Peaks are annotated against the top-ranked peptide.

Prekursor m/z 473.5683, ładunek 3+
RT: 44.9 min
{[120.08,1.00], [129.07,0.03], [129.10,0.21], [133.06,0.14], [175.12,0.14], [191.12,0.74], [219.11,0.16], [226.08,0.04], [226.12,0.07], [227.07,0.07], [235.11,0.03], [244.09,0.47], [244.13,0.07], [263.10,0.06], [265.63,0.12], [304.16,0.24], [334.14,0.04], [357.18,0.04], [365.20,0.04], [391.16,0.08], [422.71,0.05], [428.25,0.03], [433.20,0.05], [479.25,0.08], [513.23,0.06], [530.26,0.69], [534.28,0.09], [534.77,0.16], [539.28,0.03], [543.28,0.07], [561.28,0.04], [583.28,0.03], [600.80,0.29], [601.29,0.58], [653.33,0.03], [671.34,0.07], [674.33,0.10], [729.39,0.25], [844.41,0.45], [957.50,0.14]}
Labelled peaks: y1 at 175.12, y2 at 304.16, y3 at 433.20, y4 at 530.26, y4++ at 265.63, y5 at 601.29, y6 at 729.39, y6++ at 365.20, y7 at 844.41, y7++ at 422.71, y8 at 957.50, y8++ at 479.25, y9++ at 543.28, y10++ at 600.80, y11++ at 674.33, b2 at 219.11, b3 at 334.14, y4-NH3 at 513.23, y5-H2O at 583.28, y9-H2O++ at 534.28, y9-NH3++ at 534.77, a2 at 191.12, int(FD-CO) at 235.11, int(DQ) at 244.09, int(DK) at 244.13, int(FD) at 263.10, int(DQI) at 357.18, int(FDQ) at 391.16, int(IDKA) at 428.25, imm(F) at 120.08
Possible sequences: {"AFDQIDKAPEER": 0.99}
Modifications: none | Chemical formula: C61H95N17O22 | Calculated monoisotopic mass: 1417.6838 Da | Backbone bonds with an ion: 11 of 11 | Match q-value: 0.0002 | Taxon: Dehalobacter restrictus | Residues the ladder does not order: none

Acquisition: Proteins were subjected to digestion with trypsin. Which instrument and fragmentation? Orbitrap Exploris 480 and HCD.